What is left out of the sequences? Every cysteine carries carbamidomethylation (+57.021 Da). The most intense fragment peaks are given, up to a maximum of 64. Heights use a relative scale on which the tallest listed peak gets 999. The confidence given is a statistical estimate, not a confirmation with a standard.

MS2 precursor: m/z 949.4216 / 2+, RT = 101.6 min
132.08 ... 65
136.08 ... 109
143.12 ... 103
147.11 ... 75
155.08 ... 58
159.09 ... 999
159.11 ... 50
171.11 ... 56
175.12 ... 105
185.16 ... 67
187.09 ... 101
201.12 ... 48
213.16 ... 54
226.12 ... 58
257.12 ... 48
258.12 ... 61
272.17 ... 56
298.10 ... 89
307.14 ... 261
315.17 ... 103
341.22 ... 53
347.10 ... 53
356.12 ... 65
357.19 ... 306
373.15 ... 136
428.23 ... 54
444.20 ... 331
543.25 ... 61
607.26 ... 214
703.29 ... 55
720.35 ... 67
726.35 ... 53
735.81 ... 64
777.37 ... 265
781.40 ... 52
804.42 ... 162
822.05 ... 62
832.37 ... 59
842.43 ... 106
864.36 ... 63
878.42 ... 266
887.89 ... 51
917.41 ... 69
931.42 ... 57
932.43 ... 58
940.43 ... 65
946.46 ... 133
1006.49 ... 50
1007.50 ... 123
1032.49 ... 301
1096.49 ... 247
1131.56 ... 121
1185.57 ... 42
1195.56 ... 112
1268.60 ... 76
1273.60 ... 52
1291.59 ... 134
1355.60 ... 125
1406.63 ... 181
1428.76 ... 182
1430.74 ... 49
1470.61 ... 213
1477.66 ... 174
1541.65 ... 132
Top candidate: GLWADCVM(ox)ATGLYHCK
How sure: very strong
Chemical formula: C82H124N22O24S3
Calculated monoisotopic mass: 1896.8321 Da
Precursor mass error: -1.8 ppm
Taxon: Mus musculus
Annotation: y_1 +K = 147.11 | y_2 +C = 307.14 | y_3 +H = 444.20 | y_4 +Y = 607.26 | y_5 +L = 720.35 | y_6 +G = 777.37 | y_7 +T = 878.42 | y_9 +M(ox)A = 1096.49 | y_10 +V = 1195.56 | y_11 +C = 1355.60 | y_12 +D = 1470.61 | y_12^2 = 735.81 | y_13 +A = 1541.65 | y_14^2 +W = 864.36 | b_2 +GL = 171.11 | b_3 +W = 357.19 | b_4 +A = 428.23 | b_5 +D = 543.25 | b_6 +C = 703.29 | b_12 = 1291.59 | y_8-NH3 = 932.43 | y_9-CH4SO = 1032.49 | y_10-CH4SO = 1131.56 | y_13-CH4SO = 1477.66 | y_14-CH4SO^2 = 832.37 | a_2 = 143.12 | int WA = 258.12 | int HC = 298.10 | int ADC = 347.10 | int WAD = 373.15 | immonium Y = 136.08 | immonium W = 159.09

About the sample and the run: The sample material stems from Mus musculus. Experimental condition: genotype: wild type. For digestion, trypsin was used. Mass spectrometer Q Exactive Plus, fragmentation HCD.